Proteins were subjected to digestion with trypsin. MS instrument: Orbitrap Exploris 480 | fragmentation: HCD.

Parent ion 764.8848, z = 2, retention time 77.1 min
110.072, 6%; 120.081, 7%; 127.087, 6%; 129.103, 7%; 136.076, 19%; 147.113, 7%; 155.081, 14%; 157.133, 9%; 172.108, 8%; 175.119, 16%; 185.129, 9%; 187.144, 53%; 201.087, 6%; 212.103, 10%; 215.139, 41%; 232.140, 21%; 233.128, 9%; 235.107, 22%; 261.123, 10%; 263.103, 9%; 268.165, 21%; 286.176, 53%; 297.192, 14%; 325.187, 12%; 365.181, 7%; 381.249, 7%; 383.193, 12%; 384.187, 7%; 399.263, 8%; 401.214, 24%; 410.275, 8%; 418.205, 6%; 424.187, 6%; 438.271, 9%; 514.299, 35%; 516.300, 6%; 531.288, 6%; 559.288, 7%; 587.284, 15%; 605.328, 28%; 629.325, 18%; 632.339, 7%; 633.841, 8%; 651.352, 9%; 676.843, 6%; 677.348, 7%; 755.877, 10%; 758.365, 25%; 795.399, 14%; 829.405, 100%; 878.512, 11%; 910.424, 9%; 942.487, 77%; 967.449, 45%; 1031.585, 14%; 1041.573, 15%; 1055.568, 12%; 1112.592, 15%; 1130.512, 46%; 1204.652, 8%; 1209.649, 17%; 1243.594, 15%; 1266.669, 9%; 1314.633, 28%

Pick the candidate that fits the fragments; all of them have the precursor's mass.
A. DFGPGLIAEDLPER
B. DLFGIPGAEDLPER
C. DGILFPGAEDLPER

A. Per candidate, the matched b and y ions number 15 for A, 6 for B and 6 for C.

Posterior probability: 0.99
Peaks accounted for:
m/z 175.119: y1
m/z 401.214: y3
m/z 514.299: y4
m/z 629.325: y5
m/z 758.365: y6
m/z 829.405: y7
m/z 942.487: y8
m/z 1055.568: y9
m/z 1112.592: y10
m/z 1209.649: y11
m/z 605.328: y11^2
m/z 1266.669: y12
m/z 633.841: y12^2
m/z 263.103: b2
m/z 587.284: b6
m/z 384.187: y3-NH3
m/z 235.107: a2
m/z 559.288: a6
m/z 755.877: prec-H2O^2
m/z 127.087: internal-GP-CO
m/z 155.081: internal-GP
m/z 157.133: internal-IA-CO
m/z 185.129: internal-IA
m/z 201.087: internal-AE
m/z 212.103: internal-GPG
m/z 268.165: internal-PGL
m/z 325.187: internal-GPGL
m/z 381.249: internal-PGLI
m/z 120.081: imm F
Likely co-fragmented peptide: TIALYGDYTLADGR (2+, m/z 764.89): b2 215.139, y2 232.140, b3 286.176, b4 399.263, y4 418.205, y5 531.288, y6 632.339, y7 795.399, y8 910.424, y9 967.449, y10 1130.512, y11 1243.594, y12 1314.633